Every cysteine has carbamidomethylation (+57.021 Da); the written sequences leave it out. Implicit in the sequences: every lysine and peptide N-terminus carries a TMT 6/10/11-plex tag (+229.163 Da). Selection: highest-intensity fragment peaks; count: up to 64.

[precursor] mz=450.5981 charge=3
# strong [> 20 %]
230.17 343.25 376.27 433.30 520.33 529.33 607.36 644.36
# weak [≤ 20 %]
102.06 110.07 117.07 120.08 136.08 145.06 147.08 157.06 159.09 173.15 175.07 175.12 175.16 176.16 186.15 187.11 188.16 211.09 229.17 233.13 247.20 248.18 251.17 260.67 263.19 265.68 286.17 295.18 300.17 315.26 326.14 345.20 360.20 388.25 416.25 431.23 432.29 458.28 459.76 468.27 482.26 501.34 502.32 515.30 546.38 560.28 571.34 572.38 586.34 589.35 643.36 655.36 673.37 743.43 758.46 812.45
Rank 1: IWDVSSGK
Chance of being right: 99%
PTMs: only the fixed ones
Explained intensity: 73%
Source protein: WD repeat-containing protein 5 (Wdr5, P61965)
Organism: Mus musculus
Observed mass: 1348.772 Da
Explained peaks: 117.07 -> internal-SG-CO, 145.06 -> internal-SG, 147.08 -> internal-SS-CO, 157.06 -> internal-SS-H2O, 159.09 -> Imm-W, 175.07 -> internal-SS, 187.11 -> internal-VS, 230.17 -> intact tag, 260.67 -> y3²⁺, 295.18 -> y4-H2O²⁺, 315.26 -> a1, 343.25 -> b1, 376.27 -> y1, 433.30 -> y2, 501.34 -> a2, 502.32 -> y3-H2O, 520.33 -> y3, 529.33 -> b2, 589.35 -> y4-H2O, 607.36 -> y4, 644.36 -> b3, 743.43 -> b4, 812.45 -> b5-H2O

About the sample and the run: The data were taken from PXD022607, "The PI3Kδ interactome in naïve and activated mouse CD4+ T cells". Sample: Mus musculus. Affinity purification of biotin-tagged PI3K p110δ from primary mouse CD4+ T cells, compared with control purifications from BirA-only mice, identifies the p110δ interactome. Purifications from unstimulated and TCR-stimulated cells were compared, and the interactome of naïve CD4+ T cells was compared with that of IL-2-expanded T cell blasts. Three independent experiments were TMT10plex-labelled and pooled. The sample: material: CD4+ T cell blasts; extract: streptavidin affinity purification; mixed: p110δ-AviTag vs control pull-down, unstimulated vs TCR-stimulated. Digestion: trypsin. Fragmentation: HCD; instrument: Q Exactive Plus.